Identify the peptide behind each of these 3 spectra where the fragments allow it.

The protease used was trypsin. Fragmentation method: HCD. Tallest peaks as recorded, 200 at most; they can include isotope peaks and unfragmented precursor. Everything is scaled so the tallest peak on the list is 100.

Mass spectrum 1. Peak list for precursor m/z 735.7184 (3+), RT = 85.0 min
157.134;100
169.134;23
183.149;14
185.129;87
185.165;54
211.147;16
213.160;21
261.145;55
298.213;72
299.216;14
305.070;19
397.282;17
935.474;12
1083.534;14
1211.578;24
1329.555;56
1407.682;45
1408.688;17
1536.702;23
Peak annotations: 261.15: y(2) +IE, 935.47: y(8), 1211.58: y(10) +EF, 185.13: b(2) +AI, 298.21: b(3) +L, 397.28: b(4) +V, 1407.68: b(13), 1536.70: b(14) +E, 157.13: a(2), 185.17: int(LV-28), 213.16: int(LV), 299.22: b(3) iso1, 1408.69: b(13) iso1
Likeliest peptide: AILVESGQPVEFDEPLVVIE plus a sodium ion in place of a proton (+21.982 Da), site not determined
Certainty: weak
Could also be: none

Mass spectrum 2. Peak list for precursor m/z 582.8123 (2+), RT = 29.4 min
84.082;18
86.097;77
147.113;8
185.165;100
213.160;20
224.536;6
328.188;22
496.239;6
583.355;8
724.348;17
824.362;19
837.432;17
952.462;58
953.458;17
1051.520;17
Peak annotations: 147.11: y(1) +K, 496.24: y(4) +PTE(na), 724.35: y(6) +VE, 837.43: y(7) +I, 952.46: y(8) +D, 1051.52: y(9) +V, 213.16: b(2) +LV, 328.19: b(3) +D, 185.17: a(2), 84.08: immonium K-17, 86.10: immonium L/I, 953.46: y(8) iso1
Likeliest peptide: LVDIVEPTEK with a sodium ion in place of a proton (+21.982 Da); the site is not settled
Certainty: strong
Could also be: none

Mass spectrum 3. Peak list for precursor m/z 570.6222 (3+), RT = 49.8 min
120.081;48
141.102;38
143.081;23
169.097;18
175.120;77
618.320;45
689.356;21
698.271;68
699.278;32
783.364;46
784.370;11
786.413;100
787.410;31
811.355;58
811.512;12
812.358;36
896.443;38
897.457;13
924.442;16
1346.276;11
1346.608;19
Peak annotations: 175.12: y(1) +R, 618.32: y(5), 689.36: y(6) +A, 786.41: y(7) +P, 143.08: b(2) +AA, 698.27: b(7), 811.36: b(8) +L, 924.44: b(9) +I, 783.36: a(8), 896.44: a(9), 141.10: int(PA-28), 169.10: int(PA), 120.08: immonium F, 699.28: b(7) iso1, 784.37: a(8) iso1, 787.41: y(7) iso1, 812.36: b(8) iso1
Likeliest peptide: AAAFEGELIPASQIDR with a sodium ion in place of a proton (+21.982 Da) (unlocalised)
Certainty: weak
Could also be: none